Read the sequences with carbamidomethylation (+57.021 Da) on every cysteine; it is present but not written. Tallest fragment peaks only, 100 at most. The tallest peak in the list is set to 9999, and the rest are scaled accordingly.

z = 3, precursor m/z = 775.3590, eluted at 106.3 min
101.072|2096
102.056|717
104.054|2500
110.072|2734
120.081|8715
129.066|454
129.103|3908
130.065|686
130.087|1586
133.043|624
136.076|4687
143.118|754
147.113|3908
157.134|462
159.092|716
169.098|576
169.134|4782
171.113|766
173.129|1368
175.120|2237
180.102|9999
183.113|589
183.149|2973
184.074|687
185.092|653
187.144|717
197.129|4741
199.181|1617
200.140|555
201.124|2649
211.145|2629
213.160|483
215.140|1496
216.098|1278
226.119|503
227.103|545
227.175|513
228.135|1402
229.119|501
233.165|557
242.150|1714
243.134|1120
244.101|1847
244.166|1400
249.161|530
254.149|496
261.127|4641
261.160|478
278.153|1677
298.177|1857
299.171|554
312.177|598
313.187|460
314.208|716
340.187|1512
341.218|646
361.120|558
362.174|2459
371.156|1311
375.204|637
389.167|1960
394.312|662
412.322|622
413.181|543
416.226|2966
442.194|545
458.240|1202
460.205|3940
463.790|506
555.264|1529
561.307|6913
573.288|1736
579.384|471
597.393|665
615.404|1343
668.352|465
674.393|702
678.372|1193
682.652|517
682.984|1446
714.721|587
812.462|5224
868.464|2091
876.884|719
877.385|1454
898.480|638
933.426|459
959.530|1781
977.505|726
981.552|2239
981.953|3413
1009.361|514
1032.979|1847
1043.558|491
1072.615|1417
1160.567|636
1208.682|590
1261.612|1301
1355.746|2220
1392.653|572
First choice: LM(+15.99)TPIECAMTMMSHIPSVMK
P(correct): 0.99
Molecular formula: C97H166N24O29S6; Theoretical neutral mass: 2323.0577 Da; Precursor error: -1.1 ppm; Share of listed intensity explained: 31%; Cleavages seen: 12 of 19; Source protein: HEAT repeat-containing protein 5B (HEATR5B, Q9P2D3); Protein's organism: Homo sapiens; Neutral mass: 2323.055 Da; Order not shown by the fragments: L1-M2, E6-A8, S13-H14, P16-V18
Labelled peaks: 561.307 (y5+), 197.129 (b2-CH4SO+), 261.127 (b2+), 129.103 (y1-H2O+), 147.113 (y1+), 981.953 (y17++), 110.072 (imm H), 104.054 (imm M), 362.174 (b3+), 298.177 (b3-CH4SO+), 278.153 (y2+), 130.087 (y1-NH3+), 340.187 (internal PIE), 877.385 (y15++ M+1), 1261.612 (y11+), 876.884 (y15++), 102.056 (imm E), 674.393 (y6+), 898.480 (y8+), 1160.567 (y10+), 133.043 (imm C(cam)), 1392.653 (y12+), 361.120 (internal ECA), 933.426 (y16++)

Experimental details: The sample is from Homo sapiens. Experimental condition: material: bladder tissue; method: LC-MS/MS, Q Exactive HF. The sample was digested using trypsin. Note that fragmentation was by HCD.